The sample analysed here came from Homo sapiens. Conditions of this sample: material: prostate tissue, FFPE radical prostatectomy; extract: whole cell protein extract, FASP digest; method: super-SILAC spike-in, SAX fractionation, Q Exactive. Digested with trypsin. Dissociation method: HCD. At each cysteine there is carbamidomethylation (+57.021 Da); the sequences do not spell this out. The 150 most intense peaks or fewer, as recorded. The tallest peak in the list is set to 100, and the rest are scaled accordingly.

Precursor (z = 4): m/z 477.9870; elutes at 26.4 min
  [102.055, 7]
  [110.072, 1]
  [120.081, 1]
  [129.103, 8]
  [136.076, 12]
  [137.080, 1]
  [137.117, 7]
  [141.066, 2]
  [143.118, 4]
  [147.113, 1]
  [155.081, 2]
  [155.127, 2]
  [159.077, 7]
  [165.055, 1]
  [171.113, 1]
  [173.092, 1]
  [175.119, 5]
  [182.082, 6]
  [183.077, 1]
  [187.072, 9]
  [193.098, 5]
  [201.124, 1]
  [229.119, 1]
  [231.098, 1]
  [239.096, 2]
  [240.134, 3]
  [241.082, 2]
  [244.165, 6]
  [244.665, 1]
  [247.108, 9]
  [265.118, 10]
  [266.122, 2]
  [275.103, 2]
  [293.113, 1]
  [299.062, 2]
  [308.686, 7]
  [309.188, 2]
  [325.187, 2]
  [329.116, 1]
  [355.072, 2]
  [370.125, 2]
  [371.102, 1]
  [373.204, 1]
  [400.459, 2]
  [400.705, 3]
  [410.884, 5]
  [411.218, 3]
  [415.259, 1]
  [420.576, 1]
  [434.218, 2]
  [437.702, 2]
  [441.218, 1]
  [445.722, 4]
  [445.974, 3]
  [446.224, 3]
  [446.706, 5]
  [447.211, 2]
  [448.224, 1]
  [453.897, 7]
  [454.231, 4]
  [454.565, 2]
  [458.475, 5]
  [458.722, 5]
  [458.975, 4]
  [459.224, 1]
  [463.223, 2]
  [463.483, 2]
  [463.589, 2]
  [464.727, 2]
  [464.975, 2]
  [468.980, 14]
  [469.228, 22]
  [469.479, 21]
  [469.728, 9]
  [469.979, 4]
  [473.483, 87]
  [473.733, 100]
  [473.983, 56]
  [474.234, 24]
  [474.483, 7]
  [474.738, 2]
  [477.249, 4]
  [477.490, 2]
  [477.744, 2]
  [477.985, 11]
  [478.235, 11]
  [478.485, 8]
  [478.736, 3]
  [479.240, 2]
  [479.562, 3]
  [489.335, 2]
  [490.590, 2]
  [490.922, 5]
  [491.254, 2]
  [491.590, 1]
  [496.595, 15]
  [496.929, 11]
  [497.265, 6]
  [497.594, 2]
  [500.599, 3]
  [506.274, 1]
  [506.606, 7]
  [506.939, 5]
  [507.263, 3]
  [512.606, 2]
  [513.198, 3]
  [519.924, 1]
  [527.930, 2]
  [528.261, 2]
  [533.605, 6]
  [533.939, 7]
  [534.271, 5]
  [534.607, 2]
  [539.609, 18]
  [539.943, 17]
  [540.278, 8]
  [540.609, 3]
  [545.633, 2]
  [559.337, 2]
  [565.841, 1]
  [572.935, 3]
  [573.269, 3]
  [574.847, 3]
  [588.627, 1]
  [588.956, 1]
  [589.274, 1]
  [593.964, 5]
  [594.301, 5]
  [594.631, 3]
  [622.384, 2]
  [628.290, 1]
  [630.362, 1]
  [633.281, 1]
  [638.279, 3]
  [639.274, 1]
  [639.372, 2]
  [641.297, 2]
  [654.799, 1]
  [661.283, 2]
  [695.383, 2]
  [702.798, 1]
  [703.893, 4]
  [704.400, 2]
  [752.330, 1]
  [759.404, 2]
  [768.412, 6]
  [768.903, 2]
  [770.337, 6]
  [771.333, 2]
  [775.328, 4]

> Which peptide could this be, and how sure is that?
EYEKEAEREEERRR, high

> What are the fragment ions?
102.055: a1; 136.076: imm Y; 137.080: imm Y isotope; 175.119: y1; 244.165: y3^2; 244.665: y3^2 isotope; 265.118: a2; 266.122: a2 isotope; 275.103: b2-18; 293.113: b2; 308.686: y4^2; 309.188: y4^2 isotope; 373.204: y5^2; 410.884: y9^3; 411.218: y9^3 isotope; 445.722: y13^4; 445.974: y13^4 isotope; 446.224: y13^4 2nd isotope; 453.897: y10^3; 454.231: y10^3 isotope; 454.565: y10^3 2nd isotope; 473.483: prec-18^4; 473.733: prec-17^4; 473.983: prec-17^4 isotope; 474.234: prec-17^4 2nd isotope; 474.483: prec-17^4 3rd isotope; 477.985: prec^4; 478.235: prec^4 isotope; 478.485: prec^4 2nd isotope; 478.736: prec^4 3rd isotope; 496.595: y11^3; 496.929: y11^3 isotope; 497.265: y11^3 2nd isotope; 497.594: y11^3 3rd isotope; 507.263: y7-17^2; 539.609: y12^3; 539.943: y12^3 isotope; 540.278: y12^3 2nd isotope; 540.609: y12^3 3rd isotope; 593.964: y13^3; 594.301: y13^3 isotope; 594.631: y13^3 2nd isotope; 638.279: b10-18^2; 661.283: b5-18; 702.798: b11-18^2